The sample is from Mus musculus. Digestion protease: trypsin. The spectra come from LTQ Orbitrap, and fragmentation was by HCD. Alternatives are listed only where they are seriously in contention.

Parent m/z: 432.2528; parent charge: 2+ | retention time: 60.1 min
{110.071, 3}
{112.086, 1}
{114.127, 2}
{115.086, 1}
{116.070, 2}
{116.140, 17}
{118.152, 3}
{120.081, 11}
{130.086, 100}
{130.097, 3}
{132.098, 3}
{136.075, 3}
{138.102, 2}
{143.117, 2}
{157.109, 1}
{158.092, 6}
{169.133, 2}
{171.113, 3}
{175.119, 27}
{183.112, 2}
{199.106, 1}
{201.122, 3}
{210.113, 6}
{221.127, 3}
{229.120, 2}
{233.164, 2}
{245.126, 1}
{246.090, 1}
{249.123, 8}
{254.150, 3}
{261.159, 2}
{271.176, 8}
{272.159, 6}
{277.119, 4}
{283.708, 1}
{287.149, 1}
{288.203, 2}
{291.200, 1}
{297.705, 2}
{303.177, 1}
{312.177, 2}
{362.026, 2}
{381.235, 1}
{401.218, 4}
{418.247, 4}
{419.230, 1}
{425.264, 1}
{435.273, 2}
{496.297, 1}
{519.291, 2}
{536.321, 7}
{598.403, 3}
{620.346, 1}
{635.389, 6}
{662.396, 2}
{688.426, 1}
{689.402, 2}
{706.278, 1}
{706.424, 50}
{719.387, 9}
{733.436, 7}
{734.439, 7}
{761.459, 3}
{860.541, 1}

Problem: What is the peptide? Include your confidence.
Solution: [Dimethyl]-EAVTFLR, 90%

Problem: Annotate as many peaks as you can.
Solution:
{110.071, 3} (?)
{112.086, 1} (R-NH3 immonium)
{114.127, 2} (?)
{115.086, 1} (?)
{116.070, 2} (?)
{116.140, 17} (?)
{118.152, 3} (?)
{120.081, 11} (F immonium)
{130.086, 100} (a1)
{130.097, 3} (?)
{132.098, 3} (?)
{136.075, 3} (?)
{138.102, 2} (?)
{143.117, 2} (internal AV-CO)
{157.109, 1} (y1-H2O)
{158.092, 6} (y1-NH3)
{169.133, 2} (?)
{171.113, 3} (internal AV)
{175.119, 27} (y1)
{183.112, 2} (?)
{199.106, 1} (?)
{201.122, 3} (a2)
{210.113, 6} (?)
{221.127, 3} (internal TF-CO)
{229.120, 2} (b2)
{233.164, 2} (internal FL-CO)
{245.126, 1} (?)
{246.090, 1} (?)
{249.123, 8} (internal TF)
{254.150, 3} (internal AVT-H2O)
{261.159, 2} (internal FL)
{271.176, 8} (y2-NH3)
{272.159, 6} (internal AVT)
{277.119, 4} (?)
{283.708, 1} (?)
{287.149, 1} (?)
{288.203, 2} (y2)
{291.200, 1} (?)
{297.705, 2} (?)
{303.177, 1} (?)
{312.177, 2} (?)
{362.026, 2} (?)
{381.235, 1} (?)
{401.218, 4} (?)
{418.247, 4} (y3-NH3)
{419.230, 1} (internal AVTF)
{425.264, 1} (?)
{435.273, 2} (y3)
{496.297, 1} (?)
{519.291, 2} (y4-NH3)
{536.321, 7} (y4)
{598.403, 3} (?)
{620.346, 1} (?)
{635.389, 6} (y5)
{662.396, 2} (?)
{688.426, 1} (?)
{689.402, 2} (y6-NH3)
{706.278, 1} (?)
{706.424, 50} (y6)
{719.387, 9} (?)
{733.436, 7} (?)
{734.439, 7} (?)
{761.459, 3} (?)
{860.541, 1} (?)

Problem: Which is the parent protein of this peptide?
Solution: Dihydrolipoyllysine-residue succinyltransferase component of 2-oxoglutarate dehydrogenase complex, mitochondrial (Dlst, Q9D2G2), residues 432 to 438.

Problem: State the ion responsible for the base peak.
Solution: m/z 130.086 corresponds to a1, i.e. the first residue (E), charge 1+, minus CO.